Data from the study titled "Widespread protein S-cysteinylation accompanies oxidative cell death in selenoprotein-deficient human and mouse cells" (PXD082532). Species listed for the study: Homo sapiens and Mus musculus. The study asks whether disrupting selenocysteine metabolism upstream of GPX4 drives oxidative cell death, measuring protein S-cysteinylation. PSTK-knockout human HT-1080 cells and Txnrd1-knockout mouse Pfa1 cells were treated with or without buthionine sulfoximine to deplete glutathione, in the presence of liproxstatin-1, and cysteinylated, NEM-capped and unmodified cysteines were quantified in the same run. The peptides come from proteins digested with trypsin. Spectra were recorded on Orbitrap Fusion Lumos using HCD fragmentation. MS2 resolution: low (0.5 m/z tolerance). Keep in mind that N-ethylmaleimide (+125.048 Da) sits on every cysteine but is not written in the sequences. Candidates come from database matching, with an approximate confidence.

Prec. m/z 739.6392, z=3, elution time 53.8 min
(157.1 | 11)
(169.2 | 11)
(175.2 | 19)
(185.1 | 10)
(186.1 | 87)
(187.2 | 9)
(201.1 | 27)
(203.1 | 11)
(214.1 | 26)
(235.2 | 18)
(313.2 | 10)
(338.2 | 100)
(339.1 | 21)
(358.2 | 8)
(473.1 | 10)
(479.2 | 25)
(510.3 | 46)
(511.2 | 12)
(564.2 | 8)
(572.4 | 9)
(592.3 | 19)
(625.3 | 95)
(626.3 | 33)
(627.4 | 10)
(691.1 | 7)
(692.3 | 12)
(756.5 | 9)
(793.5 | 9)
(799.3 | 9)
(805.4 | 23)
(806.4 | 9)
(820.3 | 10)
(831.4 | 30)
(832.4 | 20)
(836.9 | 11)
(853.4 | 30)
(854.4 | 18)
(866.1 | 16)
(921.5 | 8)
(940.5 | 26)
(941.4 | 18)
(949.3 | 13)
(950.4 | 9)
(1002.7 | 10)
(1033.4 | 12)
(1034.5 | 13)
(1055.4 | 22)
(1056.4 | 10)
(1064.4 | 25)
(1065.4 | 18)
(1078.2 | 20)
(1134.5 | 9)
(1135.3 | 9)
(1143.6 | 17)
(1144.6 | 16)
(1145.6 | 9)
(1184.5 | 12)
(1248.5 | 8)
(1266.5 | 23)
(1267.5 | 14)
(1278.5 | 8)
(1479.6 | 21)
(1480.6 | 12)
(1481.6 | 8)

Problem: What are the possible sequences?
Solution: NVPHEDICEDSDIDGDYR
Confidence in the match: 0.99

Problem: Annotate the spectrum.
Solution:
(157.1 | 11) y1-H2O
(169.2 | 11) n/a
(175.2 | 19) y1
(185.1 | 10) n/a
(186.1 | 87) a2
(187.2 | 9) n/a
(201.1 | 27) n/a
(203.1 | 11) n/a
(214.1 | 26) b2
(235.2 | 18) n/a
(313.2 | 10) y5++
(338.2 | 100) y2
(339.1 | 21) n/a
(358.2 | 8) n/a
(473.1 | 10) n/a
(479.2 | 25) n/a
(510.3 | 46) y4
(511.2 | 12) y4 M+1
(564.2 | 8) n/a
(572.4 | 9) n/a
(592.3 | 19) n/a
(625.3 | 95) y5
(626.3 | 33) y5 M+1
(627.4 | 10) n/a
(691.1 | 7) n/a
(692.3 | 12) b6
(756.5 | 9) n/a
(793.5 | 9) n/a
(799.3 | 9) n/a
(805.4 | 23) b7
(806.4 | 9) b7 M+1
(820.3 | 10) n/a
(831.4 | 30) n/a
(832.4 | 20) n/a
(836.9 | 11) n/a
(853.4 | 30) y7
(854.4 | 18) n/a
(866.1 | 16) n/a
(921.5 | 8) n/a
(940.5 | 26) y8 or b16++
(941.4 | 18) n/a
(949.3 | 13) n/a
(950.4 | 9) n/a
(1002.7 | 10) y16++
(1033.4 | 12) b8
(1034.5 | 13) n/a
(1055.4 | 22) y9
(1056.4 | 10) y9 M+1
(1064.4 | 25) n/a
(1065.4 | 18) n/a
(1078.2 | 20) n/a
(1134.5 | 9) n/a
(1135.3 | 9) n/a
(1143.6 | 17) n/a
(1144.6 | 16) n/a
(1145.6 | 9) n/a
(1184.5 | 12) y10
(1248.5 | 8) n/a
(1266.5 | 23) n/a
(1267.5 | 14) n/a
(1278.5 | 8) n/a
(1479.6 | 21) b12
(1480.6 | 12) b12 M+1
(1481.6 | 8) n/a